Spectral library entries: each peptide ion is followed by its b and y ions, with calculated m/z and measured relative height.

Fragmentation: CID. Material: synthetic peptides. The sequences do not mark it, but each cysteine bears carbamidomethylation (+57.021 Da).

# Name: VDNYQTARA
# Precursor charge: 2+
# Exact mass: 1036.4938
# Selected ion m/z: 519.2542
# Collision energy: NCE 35
MZ abundance Ion
215.103 20.00 b2+
246.156 30.00 y2+
317.193 25.00 y3+
329.146 25.00 b3+
355.185 5.00 y6++
412.206 35.01 y7++
418.241 89.99 y4+
469.720 15.00 y8++
474.730 50.00 b8++
492.209 50.00 b4+
546.299 100.00 y5+
620.267 25.00 b5+
709.363 39.99 y6+
721.315 5.00 b6+
792.352 10.00 b7+
823.406 64.99 y7+
938.433 20.00 y8+

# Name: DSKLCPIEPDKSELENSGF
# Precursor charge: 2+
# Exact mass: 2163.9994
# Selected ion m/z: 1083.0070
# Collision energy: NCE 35
MZ abundance Ion
331.161 1.00 b3+
424.183 3.00 y4+
444.245 8.00 b4+
553.225 2.00 y5+
604.276 17.00 b5+
642.319 1.00 b11++
666.309 5.00 y6+
701.329 2.00 b6+
750.356 1.00 b13++
781.373 3.00 y14++
795.352 2.00 y7+
806.898 2.00 b14++
814.413 16.00 b7+
861.388 2.00 y15++
871.419 11.00 b15++
882.384 4.00 y8+
917.930 9.00 y16++
928.441 21.00 b16++
943.455 49.00 b8+
971.957 17.00 b17++
981.977 16.00 y17++
1000.467 28.00 b18++
1010.479 32.01 y9+
1025.494 100.00 y18++
1040.508 5.00 b9+
1125.506 2.00 y10+
1155.535 22.00 b10+
1222.559 87.01 y11+
1283.630 9.00 b11+
1351.601 16.00 y12+
1370.662 3.00 b12+
1464.685 3.00 y13+
1499.705 12.00 b13+
1561.738 62.01 y14+
1612.789 15.00 b14+
1721.769 16.00 y15+
1741.831 12.00 b15+
1834.853 6.00 y16+

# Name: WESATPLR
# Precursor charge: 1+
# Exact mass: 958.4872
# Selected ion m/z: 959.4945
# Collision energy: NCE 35
MZ abundance Ion
316.129 1.00 b2+
385.256 4.00 y3+
486.303 3.00 y4+
557.341 7.00 y5+
644.373 100.00 y6+
773.415 3.00 y7+
785.383 2.00 b7+

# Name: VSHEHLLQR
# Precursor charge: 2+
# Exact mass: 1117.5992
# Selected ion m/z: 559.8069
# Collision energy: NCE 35
MZ abundance Ion
175.119 3.00 y1+
303.178 6.00 y2+
324.167 7.00 b3+
398.227 2.00 y6++
416.262 15.00 y3+
453.209 13.00 b4+
466.757 100.00 y7++
472.751 2.00 b8++
510.273 38.99 y8++
529.346 17.00 y4+
590.268 6.00 b5+
666.405 52.00 y5+
703.352 10.00 b6+
795.447 34.01 y6+
816.436 7.00 b7+
932.506 3.00 y7+
944.495 6.00 b8+

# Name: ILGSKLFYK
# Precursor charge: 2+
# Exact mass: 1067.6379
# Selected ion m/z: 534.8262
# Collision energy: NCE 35
MZ abundance Ion
227.175 12.00 b2+
284.197 1.00 b3+
310.176 4.00 y2+
349.715 1.00 y5++
371.229 2.00 b4+
380.242 1.00 b7++
393.231 3.00 y6++
421.742 37.01 y7++
457.245 5.00 y3+
461.773 3.00 b8++
478.284 66.02 y8++
499.324 5.00 b5+
570.329 7.00 y4+
612.408 2.00 b6+
698.424 4.00 y5+
759.476 7.00 b7+
785.456 4.00 y6+
842.477 100.00 y7+
922.540 11.00 b8+
955.561 7.00 y8+

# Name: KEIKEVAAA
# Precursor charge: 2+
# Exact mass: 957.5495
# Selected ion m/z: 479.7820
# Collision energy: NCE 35
MZ abundance Ion
161.092 9.38 y2+
232.129 3.12 y3+
258.145 3.12 b2+
331.198 1.56 y4+
351.213 3.12 y7++
364.221 4.69 b6++
371.229 20.31 b3+
399.740 15.62 b7++
415.735 1.56 y8++
435.258 100.00 b8++
460.240 1.56 y5+
499.324 15.62 b4+
588.335 9.38 y6+
628.366 3.12 b5+
701.419 21.88 y7+
727.435 10.94 b6+
798.472 21.88 b7+
830.462 37.50 y8+
869.509 4.69 b8+

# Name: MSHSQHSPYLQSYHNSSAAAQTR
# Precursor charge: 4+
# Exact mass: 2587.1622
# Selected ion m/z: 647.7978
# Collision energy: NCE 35
MZ abundance Ion
273.653 1.25 y5++
276.167 2.50 y2+
354.648 6.25 b6++
356.139 2.50 b3+
390.178 2.50 b10+++
398.164 27.49 b7++
404.225 7.50 y3+
446.690 2.50 b8++
475.262 17.50 y4+
511.918 1.25 y14+++
521.755 10.00 y10++
528.222 11.25 b9++
546.299 25.00 y5+
561.916 8.75 b14+++
566.273 1.25 y15+++
571.229 6.25 b5+
584.764 26.25 b10++
598.624 61.23 y16+++
599.930 21.25 b15+++
603.286 7.50 y11++
617.337 18.75 y6+
627.634 23.75 y17+++
628.941 20.00 b16+++
657.952 5.00 b17+++
673.321 3.75 y18+++
681.631 7.50 b18+++
692.309 3.75 b12++
704.369 20.00 y7+
705.310 13.75 b19+++
708.288 11.25 b6+
710.832 13.75 y13++
728.989 6.25 b20+++
745.018 20.00 y20+++
767.374 25.00 y14++
773.841 1.25 b13++
790.704 5.00 y21+++
791.401 30.00 y8+
795.320 18.75 b7+
805.357 1.25 b22+++
819.715 18.75 y22+++
842.370 3.75 b14++
848.906 11.25 y15++
897.432 100.00 y16++
899.392 8.75 b15++
905.444 13.75 y9+
940.948 10.00 y17++
942.908 1.25 b16++
986.424 3.75 b17++
1021.942 8.75 b18++
1042.502 1.25 y10+
1055.436 1.25 b9+
1057.461 5.00 b19++